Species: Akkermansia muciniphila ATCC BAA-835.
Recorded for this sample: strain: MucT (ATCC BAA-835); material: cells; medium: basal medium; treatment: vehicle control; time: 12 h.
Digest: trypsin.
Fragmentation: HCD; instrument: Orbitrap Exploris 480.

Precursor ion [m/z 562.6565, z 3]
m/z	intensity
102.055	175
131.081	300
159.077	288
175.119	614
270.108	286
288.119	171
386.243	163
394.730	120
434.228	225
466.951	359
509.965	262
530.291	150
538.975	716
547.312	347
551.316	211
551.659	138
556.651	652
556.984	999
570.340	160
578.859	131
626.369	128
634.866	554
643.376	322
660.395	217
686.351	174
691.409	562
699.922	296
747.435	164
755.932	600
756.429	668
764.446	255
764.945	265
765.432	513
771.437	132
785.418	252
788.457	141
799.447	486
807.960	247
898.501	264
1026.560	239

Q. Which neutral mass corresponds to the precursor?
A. 1684.948 Da, i.e. (m/z − 1.00728) × 3.

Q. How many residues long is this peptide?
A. Number of residues: 14.

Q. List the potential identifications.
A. ASEIERVIQILCRR (0.99)

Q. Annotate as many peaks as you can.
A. 102.055 [imm E], 131.081 [a2], 159.077 [b2], 175.119 [y1], 270.108 [b3-H2O], 288.119 [b3], 394.730 [y6²⁺], 434.228 [y3], 466.951 [y11³⁺], 509.965 [y12³⁺], 530.291 [y4-NH3], 538.975 [y13³⁺], 547.312 [y4], 556.651 [parent-H2O³⁺], 556.984 [parent-NH3³⁺], 570.340 [y9-NH3²⁺], 578.859 [y9²⁺], 634.866 [y10-NH3²⁺], 643.376 [y10²⁺], 660.395 [y5], 686.351 [b6], 691.409 [y11-NH3²⁺], 699.922 [y11²⁺], 755.932 [y12-NH3²⁺], 756.429 [b13²⁺], 764.446 [y12²⁺], 764.945 [y12²⁺ isotope], 771.437 [y6-NH3], 785.418 [b7], 788.457 [y6], 799.447 [y13-NH3²⁺], 807.960 [y13²⁺], 898.501 [b8], 1026.560 [b9]